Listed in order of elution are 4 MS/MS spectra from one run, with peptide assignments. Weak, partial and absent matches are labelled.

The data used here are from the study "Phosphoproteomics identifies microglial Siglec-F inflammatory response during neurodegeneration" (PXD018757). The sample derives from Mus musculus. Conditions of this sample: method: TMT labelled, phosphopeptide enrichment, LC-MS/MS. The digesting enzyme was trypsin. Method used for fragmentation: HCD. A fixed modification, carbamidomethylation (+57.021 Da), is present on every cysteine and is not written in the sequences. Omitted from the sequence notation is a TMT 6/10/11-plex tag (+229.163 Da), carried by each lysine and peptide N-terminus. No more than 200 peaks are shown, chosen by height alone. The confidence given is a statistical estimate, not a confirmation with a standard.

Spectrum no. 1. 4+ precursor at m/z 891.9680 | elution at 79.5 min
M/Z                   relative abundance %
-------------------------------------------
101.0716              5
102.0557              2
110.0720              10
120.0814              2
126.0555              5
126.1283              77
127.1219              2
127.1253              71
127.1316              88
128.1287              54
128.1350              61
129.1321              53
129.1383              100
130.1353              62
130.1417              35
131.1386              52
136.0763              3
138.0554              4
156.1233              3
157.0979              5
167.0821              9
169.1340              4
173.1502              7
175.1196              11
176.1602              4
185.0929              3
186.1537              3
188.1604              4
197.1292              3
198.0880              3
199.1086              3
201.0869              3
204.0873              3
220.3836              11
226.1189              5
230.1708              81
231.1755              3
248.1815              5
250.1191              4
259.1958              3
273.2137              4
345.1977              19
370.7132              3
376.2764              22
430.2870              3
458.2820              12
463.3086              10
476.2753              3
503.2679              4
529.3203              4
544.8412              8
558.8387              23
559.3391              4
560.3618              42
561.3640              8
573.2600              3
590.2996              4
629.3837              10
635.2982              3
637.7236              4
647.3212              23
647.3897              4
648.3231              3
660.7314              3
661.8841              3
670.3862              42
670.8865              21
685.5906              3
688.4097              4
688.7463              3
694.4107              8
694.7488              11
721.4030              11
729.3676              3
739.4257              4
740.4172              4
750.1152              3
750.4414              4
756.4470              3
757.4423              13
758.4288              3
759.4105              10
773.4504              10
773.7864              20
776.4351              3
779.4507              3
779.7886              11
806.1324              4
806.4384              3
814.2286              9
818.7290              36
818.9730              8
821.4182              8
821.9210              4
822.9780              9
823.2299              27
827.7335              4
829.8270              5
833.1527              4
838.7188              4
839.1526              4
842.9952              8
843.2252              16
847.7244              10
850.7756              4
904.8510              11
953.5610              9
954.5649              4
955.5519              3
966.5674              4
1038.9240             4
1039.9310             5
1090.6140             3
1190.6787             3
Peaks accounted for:
376.2764 → y1+
463.3086 → y2+
560.3618 → y3+
345.1977 → b1+
458.2820 → b2+
529.3203 → b3+
759.4105 → b5+
558.8387 → b6++
629.3837 → y4-H3PO4+
757.4423 → y5-H3PO4+
953.5610 → y7-H3PO4+
670.3862 → b9-H3PO4++
430.2870 → a2+
101.0716 → imm. Q
102.0557 → imm. E
230.1708 → tag ion
126.1283 → reporter ion
127.1219 → reporter ion
127.1253 → reporter ion
127.1316 → reporter ion
128.1287 → reporter ion
128.1350 → reporter ion
129.1321 → reporter ion
129.1383 → reporter ion
130.1353 → reporter ion
130.1417 → reporter ion
131.1386 → reporter ion
231.1755 → tag ion isotope
559.3391 → b6++ isotope
561.3640 → y3+ isotope
670.8865 → b9-H3PO4++ isotope
954.5649 → y7-H3PO4+ isotope
Interpretation: DIATEKPGS[+79.9663]PVKSTPAS[+79.9663]PVQS[+79.9663]PSK
Confidence: toss-up, 40%
Other possibilities: DIATEKPGS[+79.9663]PVKST[+79.9663]PASPVQS[+79.9663]PSK - long shot, 25%; DIATEKPGS[+79.9663]PVKST[+79.9663]PAS[+79.9663]PVQSPSK - long shot, 15%; DIATEKPGS[+79.9663]PVKS[+79.9663]TPASPVQS[+79.9663]PSK - long shot, 10%; anything else - long shot, 10%
The doubt is over which residue is modified.
Organism: Mus musculus

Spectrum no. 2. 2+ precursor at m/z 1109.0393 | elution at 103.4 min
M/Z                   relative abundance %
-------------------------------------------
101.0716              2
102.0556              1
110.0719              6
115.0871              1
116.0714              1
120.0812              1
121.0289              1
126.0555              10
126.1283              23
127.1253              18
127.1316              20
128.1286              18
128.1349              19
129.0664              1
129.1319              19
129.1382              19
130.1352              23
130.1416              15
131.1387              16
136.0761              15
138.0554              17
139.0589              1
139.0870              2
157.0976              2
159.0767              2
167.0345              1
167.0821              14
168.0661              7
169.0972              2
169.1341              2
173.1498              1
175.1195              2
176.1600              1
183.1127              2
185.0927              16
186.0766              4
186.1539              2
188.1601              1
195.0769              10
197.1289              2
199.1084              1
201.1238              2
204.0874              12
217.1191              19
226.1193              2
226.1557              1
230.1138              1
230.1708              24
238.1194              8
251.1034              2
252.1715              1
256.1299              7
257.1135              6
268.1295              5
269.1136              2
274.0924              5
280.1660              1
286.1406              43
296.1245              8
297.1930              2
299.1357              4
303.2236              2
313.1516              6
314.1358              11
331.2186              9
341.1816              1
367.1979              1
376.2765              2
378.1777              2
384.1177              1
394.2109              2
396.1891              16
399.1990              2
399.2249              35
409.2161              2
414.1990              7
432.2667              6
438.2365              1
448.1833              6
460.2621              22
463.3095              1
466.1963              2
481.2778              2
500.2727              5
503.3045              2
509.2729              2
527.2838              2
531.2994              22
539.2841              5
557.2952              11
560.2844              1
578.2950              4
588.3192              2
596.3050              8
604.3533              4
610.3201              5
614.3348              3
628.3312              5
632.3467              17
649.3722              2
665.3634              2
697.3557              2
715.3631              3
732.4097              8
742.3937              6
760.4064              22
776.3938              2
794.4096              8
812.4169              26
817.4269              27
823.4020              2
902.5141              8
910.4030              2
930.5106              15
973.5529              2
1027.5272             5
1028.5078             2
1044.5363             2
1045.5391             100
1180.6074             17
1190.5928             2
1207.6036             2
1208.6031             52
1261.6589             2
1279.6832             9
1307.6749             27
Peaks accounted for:
217.1191 → y2+
384.1177 → y3+
910.4030 → y9+
331.2186 → b1+
460.2621 → b2+
531.2994 → b3+
632.3467 → b4+
760.4064 → b5+
817.4269 → b6+
930.5106 → b7+
1045.5391 → b8+
1208.6031 → b9+
1307.6749 → b10+
102.0556 → y1-H2O+
199.1084 → y2-H2O+
286.1406 → y3-H3PO4+
399.2249 → y4-H3PO4+
500.2727 → y5-H3PO4+
557.2952 → y6-H3PO4+
628.3312 → y7-H3PO4+
715.3631 → y8-H3PO4+
812.4169 → y9-H3PO4+
614.3348 → b4-H2O+
742.3937 → b5-H2O+
1027.5272 → b8-H2O+
1028.5078 → b8-NH3+
1190.5928 → b9-H2O+
303.2236 → a1+
432.2667 → a2+
503.3045 → a3+
604.3533 → a4+
732.4097 → a5+
902.5141 → a7+
1180.6074 → a9+
1279.6832 → a10+
129.0664 → int AG
157.0976 → int PS-CO
159.0767 → int SA
167.0821 → int PS-H2O
169.1341 → int VP-CO
185.0927 → int PS
197.1289 → int VP
230.1138 → int TQ
238.1194 → int PSA-H2O
256.1299 → int PSA
313.1516 → int PSAG
414.1990 → int QGLD
527.2838 → int PSAGTI
101.0716 → imm. Q
136.0761 → imm. Y
230.1708 → tag ion
126.1283 → reporter ion
127.1253 → reporter ion
127.1316 → reporter ion
128.1286 → reporter ion
128.1349 → reporter ion
129.1319 → reporter ion
129.1382 → reporter ion
130.1352 → reporter ion
130.1416 → reporter ion
131.1387 → reporter ion
Interpretation: TEATQGLDYVPSAGTIS[+79.9663]PT
Confidence: near certain, 98%
Precursor error: +8.5 ppm | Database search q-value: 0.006 | Organism: Mus musculus

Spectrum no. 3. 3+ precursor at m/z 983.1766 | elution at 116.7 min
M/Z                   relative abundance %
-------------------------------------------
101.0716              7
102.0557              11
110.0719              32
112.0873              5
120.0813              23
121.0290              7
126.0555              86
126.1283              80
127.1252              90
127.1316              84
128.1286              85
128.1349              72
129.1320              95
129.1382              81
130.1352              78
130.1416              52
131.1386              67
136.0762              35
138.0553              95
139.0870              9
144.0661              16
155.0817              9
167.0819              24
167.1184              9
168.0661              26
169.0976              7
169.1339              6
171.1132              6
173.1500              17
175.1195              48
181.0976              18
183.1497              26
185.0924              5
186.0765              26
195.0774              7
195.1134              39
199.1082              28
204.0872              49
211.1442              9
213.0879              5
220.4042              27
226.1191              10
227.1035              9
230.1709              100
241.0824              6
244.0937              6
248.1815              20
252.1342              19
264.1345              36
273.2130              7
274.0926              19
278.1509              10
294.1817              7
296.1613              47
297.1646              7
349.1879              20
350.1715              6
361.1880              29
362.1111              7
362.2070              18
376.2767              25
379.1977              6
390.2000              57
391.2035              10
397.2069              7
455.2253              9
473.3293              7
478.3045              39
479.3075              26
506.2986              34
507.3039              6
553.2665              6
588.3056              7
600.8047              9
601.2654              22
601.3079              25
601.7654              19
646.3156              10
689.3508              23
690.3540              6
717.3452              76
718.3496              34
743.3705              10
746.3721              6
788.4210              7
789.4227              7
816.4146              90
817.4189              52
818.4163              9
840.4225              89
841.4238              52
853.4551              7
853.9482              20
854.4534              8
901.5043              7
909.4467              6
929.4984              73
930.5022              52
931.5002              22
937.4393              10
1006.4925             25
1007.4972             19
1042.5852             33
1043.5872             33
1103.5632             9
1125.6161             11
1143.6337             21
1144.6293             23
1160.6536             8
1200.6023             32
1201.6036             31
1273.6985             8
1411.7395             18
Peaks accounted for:
175.1195 → y1+
646.3156 → y6+
743.3705 → y7+
840.4225 → y8+
601.2654 → y11++
390.2000 → b1+
588.3056 → b3+
717.3452 → b4+
816.4146 → b5+
929.4984 → b6+
1042.5852 → b7+
1143.6337 → b8+
909.4467 → y9-H3PO4+
455.2253 → y9-H3PO4++
1006.4925 → y10-H3PO4+
1200.6023 → y12-H3PO4+
600.8047 → y12-H3PO4++
853.4551 → y17-H3PO4++
1125.6161 → b8-H2O+
362.2070 → a1+
689.3508 → a4+
788.4210 → a5+
901.5043 → a6+
278.1509 → int TPP-H2O
296.1613 → int TPP
362.1111 → int PPS[+79.9663]
397.2069 → int TPPT
506.2986 → int PPTPL
102.0557 → imm. E
112.0873 → imm. R-NH3
230.1709 → tag ion
126.1283 → reporter ion
127.1252 → reporter ion
127.1316 → reporter ion
128.1286 → reporter ion
128.1349 → reporter ion
129.1320 → reporter ion
129.1382 → reporter ion
130.1352 → reporter ion
130.1416 → reporter ion
131.1386 → reporter ion
297.1646 → int TPP isotope
391.2035 → b1+ isotope
507.3039 → int PPTPL isotope
601.3079 → y12-H3PO4++ isotope
601.7654 → y11++ isotope
690.3540 → a4+ isotope
718.3496 → b4+ isotope
789.4227 → a5+ isotope
817.4189 → b5+ isotope
818.4163 → b5+ 2nd isotope
841.4238 → y8+ isotope
930.5022 → b6+ isotope
931.5002 → b6+ 2nd isotope
1007.4972 → y10-H3PO4+ isotope
1043.5872 → b7+ isotope
1144.6293 → b8+ isotope
1201.6036 → y12-H3PO4+ isotope
Interpretation: CPTEVLLTPPTPLPPPS[+79.9663]PPPASTDR via the M+1 peak
Confidence: near certain, 99%
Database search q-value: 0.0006 | Organism: Mus musculus

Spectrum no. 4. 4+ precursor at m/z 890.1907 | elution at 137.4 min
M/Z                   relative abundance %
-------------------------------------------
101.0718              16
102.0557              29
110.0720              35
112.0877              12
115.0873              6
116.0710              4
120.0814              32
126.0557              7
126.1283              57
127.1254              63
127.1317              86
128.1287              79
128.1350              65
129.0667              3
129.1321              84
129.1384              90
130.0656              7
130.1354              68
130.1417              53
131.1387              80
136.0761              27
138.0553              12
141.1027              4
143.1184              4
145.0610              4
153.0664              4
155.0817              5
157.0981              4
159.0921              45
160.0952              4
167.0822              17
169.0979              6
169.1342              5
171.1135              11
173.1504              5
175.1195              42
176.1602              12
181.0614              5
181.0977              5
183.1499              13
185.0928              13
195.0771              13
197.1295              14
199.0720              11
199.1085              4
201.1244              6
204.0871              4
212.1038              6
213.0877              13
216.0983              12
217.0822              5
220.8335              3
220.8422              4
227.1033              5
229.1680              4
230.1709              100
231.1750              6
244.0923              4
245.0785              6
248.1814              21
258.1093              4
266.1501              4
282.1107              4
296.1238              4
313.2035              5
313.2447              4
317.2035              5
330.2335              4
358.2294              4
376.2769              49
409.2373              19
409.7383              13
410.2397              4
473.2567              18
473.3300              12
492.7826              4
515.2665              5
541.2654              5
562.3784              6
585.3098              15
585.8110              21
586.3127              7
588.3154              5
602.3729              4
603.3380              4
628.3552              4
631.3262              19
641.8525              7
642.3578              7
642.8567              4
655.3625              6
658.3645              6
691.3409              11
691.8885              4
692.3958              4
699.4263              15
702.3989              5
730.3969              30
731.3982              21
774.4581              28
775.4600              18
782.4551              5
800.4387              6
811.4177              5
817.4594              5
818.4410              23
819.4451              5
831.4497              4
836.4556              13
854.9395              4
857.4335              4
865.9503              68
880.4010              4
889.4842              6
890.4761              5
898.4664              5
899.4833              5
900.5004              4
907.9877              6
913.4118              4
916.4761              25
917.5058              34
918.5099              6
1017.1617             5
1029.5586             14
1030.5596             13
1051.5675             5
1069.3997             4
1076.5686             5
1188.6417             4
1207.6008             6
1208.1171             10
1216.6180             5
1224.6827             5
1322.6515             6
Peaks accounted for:
175.1195 → y1+
817.4594 → y8+
409.2373 → y8++
358.2294 → b1+
473.2567 → b2+
631.3262 → b4+
730.3969 → b5+
916.4761 → b6+
1029.5586 → b7+
658.3645 → y6-NH3+
800.4387 → y8-NH3+
898.4664 → b6-H2O+
330.2335 → a1+
702.3989 → a5+
216.0983 → int ASG
258.1093 → int DAA
101.0718 → imm. Q
102.0557 → imm. E
112.0877 → imm. R-NH3
120.0814 → imm. F
136.0761 → imm. Y
159.0921 → imm. W
230.1709 → tag ion
126.1283 → reporter ion
127.1254 → reporter ion
127.1317 → reporter ion
128.1287 → reporter ion
128.1350 → reporter ion
129.1321 → reporter ion
129.1384 → reporter ion
130.1354 → reporter ion
130.1417 → reporter ion
131.1387 → reporter ion
160.0952 → imm. W isotope
231.1750 → tag ion isotope
409.7383 → y8++ isotope
410.2397 → y8++ 2nd isotope
731.3982 → b5+ isotope
1030.5596 → b7+ isotope
Interpretation: QDGTVWIPSPSRQPVFY[+79.9663]DELDAASGSLRR via the M+1 peak
Confidence: likely, 70%
Other possibilities: QDGTVWIPS[+79.9663]PSRQPVFYDELDAASGSLRR via the M+1 peak - long shot, 15%; anything else - long shot, 15%
The doubt is over which residue is modified.
Organism: Mus musculus